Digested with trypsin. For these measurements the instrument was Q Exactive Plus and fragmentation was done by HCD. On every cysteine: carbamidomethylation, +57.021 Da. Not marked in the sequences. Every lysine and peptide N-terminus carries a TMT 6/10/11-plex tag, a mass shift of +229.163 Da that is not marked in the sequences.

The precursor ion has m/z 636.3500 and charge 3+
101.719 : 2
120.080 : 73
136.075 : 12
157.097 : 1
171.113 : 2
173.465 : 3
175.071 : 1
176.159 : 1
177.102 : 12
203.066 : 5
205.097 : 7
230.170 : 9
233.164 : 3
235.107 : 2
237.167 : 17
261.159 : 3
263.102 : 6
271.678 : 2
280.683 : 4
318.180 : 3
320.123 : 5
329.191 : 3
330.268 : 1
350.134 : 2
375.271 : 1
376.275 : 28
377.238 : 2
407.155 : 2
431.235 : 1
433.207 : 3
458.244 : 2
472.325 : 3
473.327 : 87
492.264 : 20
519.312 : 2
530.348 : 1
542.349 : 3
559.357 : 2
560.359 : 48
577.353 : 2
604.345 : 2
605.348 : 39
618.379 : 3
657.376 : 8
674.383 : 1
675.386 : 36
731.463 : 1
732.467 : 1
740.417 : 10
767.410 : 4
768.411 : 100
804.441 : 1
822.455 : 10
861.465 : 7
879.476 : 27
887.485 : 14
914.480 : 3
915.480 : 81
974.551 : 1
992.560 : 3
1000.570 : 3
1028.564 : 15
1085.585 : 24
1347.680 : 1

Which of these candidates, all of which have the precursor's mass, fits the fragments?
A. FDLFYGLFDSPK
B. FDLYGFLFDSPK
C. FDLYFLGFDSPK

Answer C: FDLYFLGFDSPK. In terms of matched b and y ions, the counts are 14 for A, 13 for B and 17 for C.

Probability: 99%
Ions assigned: y1 at 376.275; y2 at 473.327; y2++ at 237.167; y3 at 560.359; y3++ at 280.683; y4 at 675.386; y5 at 822.455; y6 at 879.476; y7 at 992.560; b1 at 377.238; b2 at 492.264; b3 at 605.348; b4 at 768.411; b5 at 915.480; b6 at 1028.564; b7 at 1085.585; b9 at 1347.680; y3-H2O at 542.349; y3-H2O++ at 271.678; y4-H2O at 657.376; y4-H2O++ at 329.191; y5-H2O at 804.441; y6-H2O at 861.465; y6-H2O++ at 431.235; y7-H2O at 974.551; a3 at 577.353; a4 at 740.417; a5 at 887.485; a6 at 1000.570; internal-LG at 171.113; internal-DS-CO at 175.071; internal-GF-CO at 177.102; internal-DS at 203.066; internal-GF at 205.097; internal-FL-CO at 233.164; internal-FD-CO at 235.107; internal-FL at 261.159; internal-FD at 263.102; internal-FLG at 318.180; internal-GFD at 320.123; internal-FDS at 350.134; internal-GFDS at 407.155; internal-LGFD at 433.207; imm F at 120.080; imm Y at 136.075; intact tag at 230.170